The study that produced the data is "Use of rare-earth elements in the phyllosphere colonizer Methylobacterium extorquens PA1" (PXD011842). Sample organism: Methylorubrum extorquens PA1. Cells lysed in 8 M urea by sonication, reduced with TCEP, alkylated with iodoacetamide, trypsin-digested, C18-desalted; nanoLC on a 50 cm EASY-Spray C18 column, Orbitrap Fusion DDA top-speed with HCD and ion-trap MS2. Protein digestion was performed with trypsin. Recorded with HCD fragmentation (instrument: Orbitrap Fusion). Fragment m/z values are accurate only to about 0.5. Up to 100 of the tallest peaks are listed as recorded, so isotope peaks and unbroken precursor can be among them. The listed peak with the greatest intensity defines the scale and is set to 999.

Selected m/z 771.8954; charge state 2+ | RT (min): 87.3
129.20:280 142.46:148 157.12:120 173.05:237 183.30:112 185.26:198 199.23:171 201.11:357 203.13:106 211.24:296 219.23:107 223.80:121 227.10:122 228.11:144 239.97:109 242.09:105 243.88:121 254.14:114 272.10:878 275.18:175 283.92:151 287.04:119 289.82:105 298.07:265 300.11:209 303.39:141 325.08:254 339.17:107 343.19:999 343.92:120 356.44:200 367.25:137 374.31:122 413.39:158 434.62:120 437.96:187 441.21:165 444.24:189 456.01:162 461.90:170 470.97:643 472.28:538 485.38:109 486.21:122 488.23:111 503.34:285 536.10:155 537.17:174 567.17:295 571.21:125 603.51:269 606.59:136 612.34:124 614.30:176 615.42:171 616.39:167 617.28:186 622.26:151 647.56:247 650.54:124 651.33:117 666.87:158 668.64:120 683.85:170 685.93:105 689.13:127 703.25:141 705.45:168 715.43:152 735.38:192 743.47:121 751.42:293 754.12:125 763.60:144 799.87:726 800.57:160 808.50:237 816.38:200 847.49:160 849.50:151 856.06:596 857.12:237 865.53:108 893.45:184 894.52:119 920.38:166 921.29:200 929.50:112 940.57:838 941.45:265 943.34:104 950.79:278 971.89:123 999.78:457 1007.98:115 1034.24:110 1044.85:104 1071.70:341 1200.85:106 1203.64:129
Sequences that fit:
- (carb)-EVAEMPNLIEVQK (confidence 90%)
Mods: carbamylation on the N-terminus
Molecular formula: C66H111N17O23S
Matched intensity: 28%
Backbone bonds with an ion: 9 of 12
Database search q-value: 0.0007
From protein: DNA-directed RNA polymerase subunit beta (rpoB, A9W8N8)
Protein positions: 20-32
Species: Methylorubrum extorquens
Order not fixed by the main ion series: P6-L8, Q12-K13
Marked peaks: 173.05: b1 | 254.14: b2-H2O | 272.10: b2 | 275.18: y2 | 343.19: b3 | 374.31: y3 | 444.24: a4 | 470.97: y8(2+) | 472.28: b4 | 503.34: y4 | 616.39: y5 | 685.93: y12(2+) | 940.57: y8 | 941.45: y8+i | 1071.70: y9